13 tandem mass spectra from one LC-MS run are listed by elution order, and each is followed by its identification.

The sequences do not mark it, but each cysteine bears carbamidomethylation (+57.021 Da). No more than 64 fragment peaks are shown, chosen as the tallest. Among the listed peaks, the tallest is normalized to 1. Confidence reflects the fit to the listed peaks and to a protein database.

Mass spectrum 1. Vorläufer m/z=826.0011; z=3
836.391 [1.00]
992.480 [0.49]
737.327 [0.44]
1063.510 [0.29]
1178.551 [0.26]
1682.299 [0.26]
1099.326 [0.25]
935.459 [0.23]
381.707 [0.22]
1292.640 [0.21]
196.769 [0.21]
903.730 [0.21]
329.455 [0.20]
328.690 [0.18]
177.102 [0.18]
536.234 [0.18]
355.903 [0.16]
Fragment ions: 737.327 y6; 836.391 y7; 935.459 y8; 992.480 y9; 1063.510 y10; 1178.551 y11; 177.102 a2
Likeliest peptide: GFGEHDCDHNEDAGVVCSDTVR, probability 90%
Chemical formula: C98H146N32O40S2; Intensity explained: 58%; Protein match: Soluble scavenger receptor cysteine-rich domain-containing protein SSC5D (LOC127367859, A0A8C4EB76)

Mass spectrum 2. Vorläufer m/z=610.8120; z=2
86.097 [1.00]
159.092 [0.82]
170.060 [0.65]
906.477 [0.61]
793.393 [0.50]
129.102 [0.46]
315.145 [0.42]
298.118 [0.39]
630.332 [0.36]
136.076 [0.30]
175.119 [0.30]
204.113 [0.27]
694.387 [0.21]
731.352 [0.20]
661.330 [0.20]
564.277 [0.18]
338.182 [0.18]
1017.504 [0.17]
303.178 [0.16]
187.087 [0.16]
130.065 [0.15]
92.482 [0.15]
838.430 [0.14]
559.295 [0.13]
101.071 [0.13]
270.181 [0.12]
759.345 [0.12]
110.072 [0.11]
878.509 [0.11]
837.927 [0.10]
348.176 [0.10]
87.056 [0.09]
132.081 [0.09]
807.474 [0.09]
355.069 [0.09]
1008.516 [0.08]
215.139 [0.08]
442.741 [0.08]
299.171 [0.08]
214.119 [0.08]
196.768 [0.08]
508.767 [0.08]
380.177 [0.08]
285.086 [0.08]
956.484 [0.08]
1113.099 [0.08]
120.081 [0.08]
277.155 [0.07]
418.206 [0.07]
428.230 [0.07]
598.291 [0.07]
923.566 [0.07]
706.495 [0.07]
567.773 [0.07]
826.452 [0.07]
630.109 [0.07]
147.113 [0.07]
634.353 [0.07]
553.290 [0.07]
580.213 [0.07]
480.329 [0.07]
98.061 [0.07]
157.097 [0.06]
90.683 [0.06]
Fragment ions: 175.119 y1; 559.295 y5; 630.332 y6; 793.393 y7; 906.477 y8; 315.145 b2; 428.230 b3; 1017.504 y9-NH3; 298.118 b2-NH3; 277.155 int LY; 86.097 immonium L/I; 87.056 immonium N; 101.071 immonium Q; 136.076 immonium Y; 159.092 immonium W
Likeliest peptide: WQLYAAQNAR, probability 99%
Chemical formula: C55H81N17O15; Intensity explained: 47%; Protein match: CLPTM1 regulator of GABA type A receptor forward trafficking (clptm1, A0A8P4GFA2)

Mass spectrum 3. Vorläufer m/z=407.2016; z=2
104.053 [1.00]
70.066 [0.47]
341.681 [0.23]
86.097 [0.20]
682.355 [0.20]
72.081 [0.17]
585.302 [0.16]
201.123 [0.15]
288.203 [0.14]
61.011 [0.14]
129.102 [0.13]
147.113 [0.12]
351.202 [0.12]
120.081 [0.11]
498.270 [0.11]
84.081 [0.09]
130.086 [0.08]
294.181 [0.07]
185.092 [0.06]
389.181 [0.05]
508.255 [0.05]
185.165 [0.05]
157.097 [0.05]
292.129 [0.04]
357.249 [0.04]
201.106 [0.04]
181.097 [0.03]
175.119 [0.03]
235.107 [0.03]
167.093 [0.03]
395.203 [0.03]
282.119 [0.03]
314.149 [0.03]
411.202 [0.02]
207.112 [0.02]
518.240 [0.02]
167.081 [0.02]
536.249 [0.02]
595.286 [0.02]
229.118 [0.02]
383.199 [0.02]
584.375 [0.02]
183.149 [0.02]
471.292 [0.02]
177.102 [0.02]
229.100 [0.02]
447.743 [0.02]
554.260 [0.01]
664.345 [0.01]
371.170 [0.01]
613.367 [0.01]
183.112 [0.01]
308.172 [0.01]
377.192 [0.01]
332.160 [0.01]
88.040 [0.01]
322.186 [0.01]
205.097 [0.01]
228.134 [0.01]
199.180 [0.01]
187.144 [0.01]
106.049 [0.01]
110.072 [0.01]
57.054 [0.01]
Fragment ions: 147.113 y1; 294.181 y2; 351.202 y3; 498.270 y4; 585.302 y5; 682.355 y6; 341.681 y6^2; 229.100 b2; 129.102 y1-H2O; 130.086 y1-NH3; 664.345 y6-H2O; 201.106 a2; 157.097 int PS-CO; 167.081 int PS-H2O; 177.102 int FG-CO; 185.092 int PS; 205.097 int FG; 207.112 int SF-CO; 235.107 int SF; 292.129 int SFG; 314.149 int PSF-H2O; 332.160 int PSF; 389.181 int PSFG; 536.249 int PSFGF; 70.066 immonium P; 84.081 immonium K-NH3; 104.053 immonium M; 120.081 immonium F
Likeliest peptide: MPSFGFK, probability 99%
Chemical formula: C39H56N8O9S; Intensity explained: 70%; Protein match: PDZ domain-containing protein (A0A8P4KK15)

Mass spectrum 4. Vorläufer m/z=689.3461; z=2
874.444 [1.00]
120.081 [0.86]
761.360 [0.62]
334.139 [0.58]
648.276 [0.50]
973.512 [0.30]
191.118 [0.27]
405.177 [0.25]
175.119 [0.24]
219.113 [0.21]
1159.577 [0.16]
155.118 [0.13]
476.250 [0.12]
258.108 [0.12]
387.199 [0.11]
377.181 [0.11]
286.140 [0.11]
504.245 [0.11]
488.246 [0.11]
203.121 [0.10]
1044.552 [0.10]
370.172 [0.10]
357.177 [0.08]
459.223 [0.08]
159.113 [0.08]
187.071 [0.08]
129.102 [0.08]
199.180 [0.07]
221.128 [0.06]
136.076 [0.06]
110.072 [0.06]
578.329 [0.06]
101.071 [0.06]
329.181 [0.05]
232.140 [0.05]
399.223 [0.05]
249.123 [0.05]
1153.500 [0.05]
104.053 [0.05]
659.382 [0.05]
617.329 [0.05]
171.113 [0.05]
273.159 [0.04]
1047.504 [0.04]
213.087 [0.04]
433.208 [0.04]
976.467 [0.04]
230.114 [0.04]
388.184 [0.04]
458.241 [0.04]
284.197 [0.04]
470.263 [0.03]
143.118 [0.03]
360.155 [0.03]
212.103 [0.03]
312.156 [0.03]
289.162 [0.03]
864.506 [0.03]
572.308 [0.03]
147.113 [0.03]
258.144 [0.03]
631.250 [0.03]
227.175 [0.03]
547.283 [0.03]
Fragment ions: 175.119 y1; 387.199 y3; 488.246 y4; 648.276 y5; 761.360 y6; 874.444 y7; 973.512 y8; 1044.552 y9; 1159.577 y10; 219.113 b2; 334.139 b3; 405.177 b4; 504.245 b5; 617.329 b6; 370.172 y3-NH3; 631.250 y5-NH3; 191.118 a2; 377.181 a4; 476.250 a5; 143.118 int AV-CO; 171.113 int AV; 187.071 int AD; 199.180 int LI-CO; 213.087 int PD; 227.175 int LI; 258.108 int ADA; 284.197 int AVL; 286.140 int DAV; 357.177 int ADAV; 399.223 int DAVL; 120.081 immonium F
Likeliest peptide: FADAVLICTPDR, probability 99%
Chemical formula: C60H96N16O19S; Intensity explained: 80%; Protein match: Uncharacterized protein (zgc:154075, A0A8P4G6Q0)

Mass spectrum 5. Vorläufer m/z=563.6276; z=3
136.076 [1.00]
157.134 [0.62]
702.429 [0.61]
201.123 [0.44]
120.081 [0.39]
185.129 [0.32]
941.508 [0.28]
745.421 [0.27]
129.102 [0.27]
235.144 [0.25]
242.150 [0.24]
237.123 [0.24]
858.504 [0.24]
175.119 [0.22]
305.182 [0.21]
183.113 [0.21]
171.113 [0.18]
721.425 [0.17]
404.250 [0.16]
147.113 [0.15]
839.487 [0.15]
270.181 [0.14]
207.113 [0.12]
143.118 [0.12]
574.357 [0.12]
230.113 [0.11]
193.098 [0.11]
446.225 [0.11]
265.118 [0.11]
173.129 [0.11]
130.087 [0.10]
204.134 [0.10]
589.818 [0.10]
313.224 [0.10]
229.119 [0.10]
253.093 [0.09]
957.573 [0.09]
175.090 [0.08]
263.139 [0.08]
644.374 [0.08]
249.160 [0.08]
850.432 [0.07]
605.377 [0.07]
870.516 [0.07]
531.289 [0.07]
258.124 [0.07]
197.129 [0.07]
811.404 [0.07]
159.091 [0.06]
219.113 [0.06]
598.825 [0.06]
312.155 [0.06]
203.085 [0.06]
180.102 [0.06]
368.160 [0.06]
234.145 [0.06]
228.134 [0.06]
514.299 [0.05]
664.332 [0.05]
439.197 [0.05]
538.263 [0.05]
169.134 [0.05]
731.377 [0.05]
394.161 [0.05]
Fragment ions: 175.119 y1; 605.377 y5; 702.429 y6; 839.487 y7; 598.825 y10^2; 229.119 b2; 589.818 y10-H2O^2; 312.155 b3-H2O; 201.123 a2; 394.161 int TYE; 120.081 immonium F; 136.076 immonium Y
Likeliest peptide: EVTYELDHPGFIIR, probability 90%
Chemical formula: C78H117N19O23; Intensity explained: 32%

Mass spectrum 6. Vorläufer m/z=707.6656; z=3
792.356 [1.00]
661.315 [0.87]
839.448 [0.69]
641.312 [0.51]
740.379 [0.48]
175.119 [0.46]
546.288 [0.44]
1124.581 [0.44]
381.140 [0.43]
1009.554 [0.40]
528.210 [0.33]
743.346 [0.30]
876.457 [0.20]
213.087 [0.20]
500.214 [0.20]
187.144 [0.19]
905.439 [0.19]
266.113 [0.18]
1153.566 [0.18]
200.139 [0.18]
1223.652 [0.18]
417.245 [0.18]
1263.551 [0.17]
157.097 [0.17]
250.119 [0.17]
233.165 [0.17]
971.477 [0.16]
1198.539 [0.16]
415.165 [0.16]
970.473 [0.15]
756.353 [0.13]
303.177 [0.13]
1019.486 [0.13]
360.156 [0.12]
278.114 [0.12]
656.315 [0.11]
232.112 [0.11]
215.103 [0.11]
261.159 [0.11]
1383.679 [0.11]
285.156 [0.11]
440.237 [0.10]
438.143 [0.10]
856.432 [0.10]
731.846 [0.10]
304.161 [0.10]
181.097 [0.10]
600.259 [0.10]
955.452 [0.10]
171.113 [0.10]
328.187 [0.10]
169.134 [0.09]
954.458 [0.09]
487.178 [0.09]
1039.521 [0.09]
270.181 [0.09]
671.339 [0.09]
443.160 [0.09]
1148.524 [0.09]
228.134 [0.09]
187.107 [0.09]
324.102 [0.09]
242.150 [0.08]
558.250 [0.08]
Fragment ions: 175.119 y1; 304.161 y2; 417.245 y3; 546.288 y4; 661.315 y5; 792.356 y6; 905.439 y7; 1019.486 y8; 1148.524 y9; 1263.551 y10; 731.846 y12^2; 266.113 b3-H2O; 381.140 b4-H2O; 528.210 b5-H2O; 955.452 b9-H2O; 1198.539 b11-H2O; 600.259 b11-NH3^2; 656.315 b12-H2O^2; 360.156 int PDF
Likeliest peptide: EGPDFLAKDENLMDELER, probability 99%
Chemical formula: C90H141N23O34S; Intensity explained: 41%; Protein match: Phosphorylase b kinase regulatory subunit (phkb, A0A8C4F8T0)

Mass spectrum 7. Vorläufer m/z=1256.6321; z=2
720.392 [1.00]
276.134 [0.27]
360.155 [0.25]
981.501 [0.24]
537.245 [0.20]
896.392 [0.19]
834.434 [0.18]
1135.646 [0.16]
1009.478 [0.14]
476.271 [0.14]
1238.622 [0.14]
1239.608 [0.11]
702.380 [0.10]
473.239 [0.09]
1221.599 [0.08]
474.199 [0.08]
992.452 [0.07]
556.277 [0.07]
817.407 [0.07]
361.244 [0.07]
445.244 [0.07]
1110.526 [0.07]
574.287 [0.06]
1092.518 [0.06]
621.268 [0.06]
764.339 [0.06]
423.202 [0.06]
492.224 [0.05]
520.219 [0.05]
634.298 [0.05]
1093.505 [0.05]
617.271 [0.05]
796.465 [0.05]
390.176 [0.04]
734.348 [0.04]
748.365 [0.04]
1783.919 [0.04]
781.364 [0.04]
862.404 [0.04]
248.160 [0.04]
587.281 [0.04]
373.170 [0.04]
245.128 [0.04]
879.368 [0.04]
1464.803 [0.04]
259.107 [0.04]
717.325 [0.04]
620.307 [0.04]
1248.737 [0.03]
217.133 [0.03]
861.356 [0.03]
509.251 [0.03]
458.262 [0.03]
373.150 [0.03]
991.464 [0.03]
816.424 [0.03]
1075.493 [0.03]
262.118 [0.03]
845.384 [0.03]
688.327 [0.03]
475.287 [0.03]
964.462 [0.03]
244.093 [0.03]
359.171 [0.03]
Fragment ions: 475.287 y5; 796.465 y8; 1135.646 y11; 1248.737 y12; 1464.803 y14; 1783.919 y17; 373.170 b4; 458.262 y5-NH3
Likeliest peptide: ISGDINEGDFSELPELHALSAGLK, probability 90%
Chemical formula: C110H174N28O39; Intensity explained: 8%; Protein match: Acyl-coenzyme A oxidase (acox1, A0A8C4HZJ5)

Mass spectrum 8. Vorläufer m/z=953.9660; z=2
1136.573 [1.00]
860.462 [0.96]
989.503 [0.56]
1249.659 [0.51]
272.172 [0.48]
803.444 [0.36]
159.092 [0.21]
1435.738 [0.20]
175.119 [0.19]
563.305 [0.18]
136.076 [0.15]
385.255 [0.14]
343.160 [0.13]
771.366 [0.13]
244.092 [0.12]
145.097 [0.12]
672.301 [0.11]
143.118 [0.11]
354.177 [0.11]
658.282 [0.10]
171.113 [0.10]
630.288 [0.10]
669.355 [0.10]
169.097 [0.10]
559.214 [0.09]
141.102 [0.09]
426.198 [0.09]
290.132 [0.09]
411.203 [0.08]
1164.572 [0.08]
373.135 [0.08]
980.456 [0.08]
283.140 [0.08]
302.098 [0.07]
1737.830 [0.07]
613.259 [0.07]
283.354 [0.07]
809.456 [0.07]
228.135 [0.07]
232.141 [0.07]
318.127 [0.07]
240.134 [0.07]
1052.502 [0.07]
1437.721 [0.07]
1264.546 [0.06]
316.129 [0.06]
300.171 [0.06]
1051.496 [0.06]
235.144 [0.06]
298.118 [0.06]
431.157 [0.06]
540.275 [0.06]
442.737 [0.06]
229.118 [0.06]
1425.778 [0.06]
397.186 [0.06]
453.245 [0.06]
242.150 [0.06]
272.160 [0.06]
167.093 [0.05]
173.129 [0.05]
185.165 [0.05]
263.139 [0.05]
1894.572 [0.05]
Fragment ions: 175.119 y1; 272.172 y2; 385.255 y3; 803.444 y7; 860.462 y8; 989.503 y9; 1136.573 y10; 1249.659 y11; 1435.738 y12; 171.113 b2; 228.135 b3; 343.160 b4; 658.282 b6; 771.366 b7; 143.118 a2; 630.288 a6; 244.092 int AGD; 298.118 int EW-H2O; 300.171 int WL; 302.098 int GDE; 316.129 int EW; 373.135 int AGDE; 431.157 int DEW; 136.076 immonium Y; 159.092 immonium W
Likeliest peptide: VAGDEWLFEGPGTYIPR, probability 99%
Chemical formula: C89H127N21O26; Intensity explained: 67%; Protein match: Major vault protein (mvp, A0A8C4DMN4)

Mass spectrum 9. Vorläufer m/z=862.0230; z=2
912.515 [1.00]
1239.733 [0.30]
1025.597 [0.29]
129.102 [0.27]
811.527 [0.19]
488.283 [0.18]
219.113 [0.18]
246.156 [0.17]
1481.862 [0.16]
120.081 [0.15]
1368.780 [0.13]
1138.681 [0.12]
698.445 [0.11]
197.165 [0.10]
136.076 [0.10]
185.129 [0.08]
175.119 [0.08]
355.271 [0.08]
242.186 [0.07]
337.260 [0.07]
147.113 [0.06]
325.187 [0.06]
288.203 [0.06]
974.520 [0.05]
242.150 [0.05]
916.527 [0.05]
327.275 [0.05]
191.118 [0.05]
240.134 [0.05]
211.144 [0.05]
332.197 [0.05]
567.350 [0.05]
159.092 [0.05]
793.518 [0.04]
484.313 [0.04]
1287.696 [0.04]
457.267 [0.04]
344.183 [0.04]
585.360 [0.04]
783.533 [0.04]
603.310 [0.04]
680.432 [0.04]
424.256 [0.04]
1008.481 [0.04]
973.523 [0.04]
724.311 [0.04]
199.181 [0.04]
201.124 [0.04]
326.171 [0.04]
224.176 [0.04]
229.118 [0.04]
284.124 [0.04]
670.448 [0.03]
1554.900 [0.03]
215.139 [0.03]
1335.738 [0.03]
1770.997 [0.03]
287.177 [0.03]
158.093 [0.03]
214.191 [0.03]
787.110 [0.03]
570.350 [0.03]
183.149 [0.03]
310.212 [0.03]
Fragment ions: 175.119 y1; 246.156 y2; 488.283 y4; 603.310 y5; 912.515 y8; 1025.597 y9; 1138.681 y10; 1239.733 y11; 1368.780 y12; 1481.862 y13; 242.186 b2; 355.271 b3; 484.313 b4; 585.360 b5; 698.445 b6; 811.527 b7; 158.093 y1-NH3; 224.176 b2-H2O; 337.260 b3-H2O; 567.350 b5-H2O; 680.432 b6-H2O; 793.518 b7-H2O; 214.191 a2; 327.275 a3; 670.448 a6; 783.533 a7; 183.149 int LP-CO; 201.124 int DL-CO; 211.144 int LP; 215.139 int TL; 229.118 int DL; 310.212 int PLV; 326.171 int LET-H2O; 344.183 int LET; 457.267 int LLET
Likeliest peptide: KLLETLLPLVDLEAR, probability 99%
Chemical formula: C79H139N19O23; Intensity explained: 67%

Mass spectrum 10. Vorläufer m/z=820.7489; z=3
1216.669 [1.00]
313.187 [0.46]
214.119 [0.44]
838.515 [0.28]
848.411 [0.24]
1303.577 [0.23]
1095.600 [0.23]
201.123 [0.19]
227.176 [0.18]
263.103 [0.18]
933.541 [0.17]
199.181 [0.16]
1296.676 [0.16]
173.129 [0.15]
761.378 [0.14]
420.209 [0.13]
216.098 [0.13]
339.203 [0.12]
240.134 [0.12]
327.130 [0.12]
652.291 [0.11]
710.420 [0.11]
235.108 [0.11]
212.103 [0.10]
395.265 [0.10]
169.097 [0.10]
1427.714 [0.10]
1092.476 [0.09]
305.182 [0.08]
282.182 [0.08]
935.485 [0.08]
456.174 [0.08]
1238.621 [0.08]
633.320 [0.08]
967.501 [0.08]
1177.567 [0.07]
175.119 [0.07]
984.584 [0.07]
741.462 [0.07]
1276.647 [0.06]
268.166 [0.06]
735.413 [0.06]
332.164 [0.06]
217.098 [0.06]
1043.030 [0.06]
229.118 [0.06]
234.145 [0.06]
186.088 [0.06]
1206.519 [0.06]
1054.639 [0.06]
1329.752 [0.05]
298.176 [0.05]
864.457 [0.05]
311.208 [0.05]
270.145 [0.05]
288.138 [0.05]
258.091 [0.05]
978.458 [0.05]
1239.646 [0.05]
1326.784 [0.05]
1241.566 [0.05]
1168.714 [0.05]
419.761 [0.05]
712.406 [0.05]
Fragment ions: 741.462 y6; 838.515 y7; 419.761 y7^2; 1095.600 y9; 1239.646 y11; 1296.676 y12; 1427.714 y13; 1043.030 y20^2; 263.103 b2; 235.108 a2
Likeliest peptide: FDLSSLEAGLMGGSPCPPEIVRK, probability 90%
Chemical formula: C107H174N28O34S2; Intensity explained: 16%; Protein match: Medium-chain acyl-CoA ligase ACSF2, mitochondrial (LOC127356503, A0A8C4HW17)

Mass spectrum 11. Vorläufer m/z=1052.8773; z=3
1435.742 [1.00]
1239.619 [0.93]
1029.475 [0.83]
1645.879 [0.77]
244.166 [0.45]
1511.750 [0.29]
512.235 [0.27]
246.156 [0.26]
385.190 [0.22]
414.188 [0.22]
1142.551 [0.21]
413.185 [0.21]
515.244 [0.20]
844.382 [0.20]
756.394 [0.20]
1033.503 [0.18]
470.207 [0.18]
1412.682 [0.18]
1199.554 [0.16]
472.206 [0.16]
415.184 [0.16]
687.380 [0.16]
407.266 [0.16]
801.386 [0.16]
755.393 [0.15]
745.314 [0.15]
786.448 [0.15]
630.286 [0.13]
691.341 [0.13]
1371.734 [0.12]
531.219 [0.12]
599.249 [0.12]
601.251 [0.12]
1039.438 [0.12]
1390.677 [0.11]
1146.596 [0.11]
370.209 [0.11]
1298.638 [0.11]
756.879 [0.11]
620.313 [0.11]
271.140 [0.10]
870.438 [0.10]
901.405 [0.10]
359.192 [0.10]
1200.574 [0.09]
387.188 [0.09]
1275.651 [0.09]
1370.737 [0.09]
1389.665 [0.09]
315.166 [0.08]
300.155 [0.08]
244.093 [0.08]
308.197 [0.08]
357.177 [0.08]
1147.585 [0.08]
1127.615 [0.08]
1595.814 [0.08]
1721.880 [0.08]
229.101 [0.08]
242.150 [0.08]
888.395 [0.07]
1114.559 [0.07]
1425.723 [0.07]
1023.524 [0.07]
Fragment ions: 801.386 y7; 1239.619 y11; 620.313 y11^2; 1435.742 y13; 1645.879 y15; 531.219 b4; 630.286 b5; 745.314 b6; 844.382 b7; 901.405 b8; 1142.551 b10; 1298.638 b12; 1412.682 b13; 1511.750 b14; 1721.880 b16; 1114.559 a10; 229.101 int PM; 242.150 int QI; 271.140 int GVN; 308.197 int PIP; 370.209 int GVNV; 407.266 int VPIP
Likeliest peptide: YTHEVDVGQIGVNVPIPVPLPMFSFTGSR, probability 99%
Chemical formula: C145H222N36O41S; Intensity explained: 44%; Protein match: Methylmalonate-semialdehyde/malonate-semialdehyde dehydrogenase [acylating], mitochondrial (LOC127367833, A0A8C4D911)

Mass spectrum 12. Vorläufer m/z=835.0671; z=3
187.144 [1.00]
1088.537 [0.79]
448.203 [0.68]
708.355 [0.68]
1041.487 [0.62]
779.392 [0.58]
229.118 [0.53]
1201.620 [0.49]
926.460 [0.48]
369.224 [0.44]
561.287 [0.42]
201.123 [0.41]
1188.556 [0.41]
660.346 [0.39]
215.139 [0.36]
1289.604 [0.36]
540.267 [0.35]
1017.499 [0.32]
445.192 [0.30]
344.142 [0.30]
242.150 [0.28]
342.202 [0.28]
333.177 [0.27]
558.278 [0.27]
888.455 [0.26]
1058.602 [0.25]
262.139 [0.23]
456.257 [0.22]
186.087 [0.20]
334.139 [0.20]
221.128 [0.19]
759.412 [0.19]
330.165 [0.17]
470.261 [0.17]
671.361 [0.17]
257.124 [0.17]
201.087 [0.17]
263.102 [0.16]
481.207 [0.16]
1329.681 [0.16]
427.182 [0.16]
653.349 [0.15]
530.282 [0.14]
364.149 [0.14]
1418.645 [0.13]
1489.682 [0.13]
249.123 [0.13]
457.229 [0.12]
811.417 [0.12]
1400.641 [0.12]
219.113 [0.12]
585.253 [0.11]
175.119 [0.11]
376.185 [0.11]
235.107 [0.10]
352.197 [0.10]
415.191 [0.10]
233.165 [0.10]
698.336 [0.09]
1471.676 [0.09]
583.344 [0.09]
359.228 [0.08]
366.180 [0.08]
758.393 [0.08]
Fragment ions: 262.139 y2; 333.177 y3; 448.203 y4; 561.287 y5; 708.355 y6; 779.392 y7; 926.460 y8; 1041.487 y9; 1188.556 y10; 1289.604 y11; 1418.645 y12; 1489.682 y13; 215.139 b2; 330.165 b3; 445.192 b4; 558.278 b5; 671.361 b6; 758.393 b7; 1400.641 y12-H2O; 1471.676 y13-H2O; 427.182 b4-H2O; 540.267 b5-H2O; 653.349 b6-H2O; 811.417 b8-H2O; 187.144 a2; 530.282 a5; 186.087 int GQ; 201.087 int AE; 201.123 int LS; 219.113 int FA; 221.128 int TF-CO; 229.118 int LD; 235.107 int FD-CO; 249.123 int TF; 257.124 int AGQ; 263.102 int FD; 334.139 int DFA; 342.202 int DLL; 344.142 int LDD; 364.149 int TFD; 366.180 int FAF; 376.185 int FID; 457.229 int LDDL; 481.207 int FDFA
Likeliest peptide: TLDDLLSAGQAETFDFAFIDADK, probability 99%
Chemical formula: C112H167N25O40; Intensity explained: 72%

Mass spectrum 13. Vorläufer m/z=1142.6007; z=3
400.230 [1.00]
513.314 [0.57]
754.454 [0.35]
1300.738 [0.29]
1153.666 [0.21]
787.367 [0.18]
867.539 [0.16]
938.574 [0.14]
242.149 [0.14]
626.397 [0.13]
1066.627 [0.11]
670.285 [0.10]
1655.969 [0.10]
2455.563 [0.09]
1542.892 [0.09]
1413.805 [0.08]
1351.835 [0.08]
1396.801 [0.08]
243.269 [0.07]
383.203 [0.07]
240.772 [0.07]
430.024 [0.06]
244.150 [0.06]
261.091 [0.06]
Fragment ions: 400.230 y3; 513.314 y4; 626.397 y5; 754.454 y6; 867.539 y7; 938.574 y8; 1066.627 y9; 1153.666 y10; 1300.738 y11; 1413.805 y12; 787.367 b7; 383.203 y3-NH3; 1396.801 y12-NH3; 670.285 b6-H2O; 242.149 int LQ; 261.091 int EM
Likeliest peptide: ELEMQGVSAAEAGDLQAALQLFSQAIQILPQR, probability 90%
Chemical formula: C149H245N41O49S; Intensity explained: 86%; Protein match: Tetratricopeptide repeat protein 36 (ttc36, A0A8C4DHZ3)

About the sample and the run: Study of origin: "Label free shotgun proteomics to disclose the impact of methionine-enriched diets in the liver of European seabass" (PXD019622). The sample under study is from Dicentrarchus labrax. Conditions of this sample: material: liver; time: 85 days of feeding. Peptides were generated by digestion with trypsin. Instrument | Q Exactive.